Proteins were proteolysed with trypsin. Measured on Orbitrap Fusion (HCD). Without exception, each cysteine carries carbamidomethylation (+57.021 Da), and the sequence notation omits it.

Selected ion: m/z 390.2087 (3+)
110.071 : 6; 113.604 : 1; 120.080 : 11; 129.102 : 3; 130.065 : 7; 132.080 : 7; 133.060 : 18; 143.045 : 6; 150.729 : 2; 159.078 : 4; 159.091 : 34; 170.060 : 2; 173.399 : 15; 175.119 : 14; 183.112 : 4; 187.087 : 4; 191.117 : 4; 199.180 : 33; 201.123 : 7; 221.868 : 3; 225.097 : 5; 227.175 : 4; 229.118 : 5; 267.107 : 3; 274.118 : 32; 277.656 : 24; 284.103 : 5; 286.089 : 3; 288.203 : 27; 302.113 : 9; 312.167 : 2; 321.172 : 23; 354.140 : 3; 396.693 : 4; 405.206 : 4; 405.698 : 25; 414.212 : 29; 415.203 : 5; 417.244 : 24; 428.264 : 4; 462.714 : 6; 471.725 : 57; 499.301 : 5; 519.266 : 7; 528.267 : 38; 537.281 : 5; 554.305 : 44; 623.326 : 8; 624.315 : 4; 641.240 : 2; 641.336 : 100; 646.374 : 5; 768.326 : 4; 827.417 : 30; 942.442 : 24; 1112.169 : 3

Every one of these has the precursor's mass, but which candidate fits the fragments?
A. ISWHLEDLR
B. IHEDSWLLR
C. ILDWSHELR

Pick C, ILDWSHELR.

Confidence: firm, 99%
Peak assignments:
175.12  y1
288.20  y2
417.24  y3
554.31  y4
277.66  y4^2
641.34  y5
321.17  y5^2
827.42  y6
414.21  y6^2
942.44  y7
471.73  y7^2
528.27  y8^2
227.18  b2
537.28  y4-NH3
623.33  y5-H2O
624.32  y5-NH3
312.17  y5-H2O^2
405.21  y6-H2O^2
405.70  y6-NH3^2
519.27  y8-H2O^2
199.18  a2
201.12  internal-LD-CO
225.10  internal-SH
229.12  internal-LD
267.11  internal-HE
274.12  internal-WS
302.11  internal-DW
354.14  internal-SHE
110.07  Imm-H
159.09  Imm-W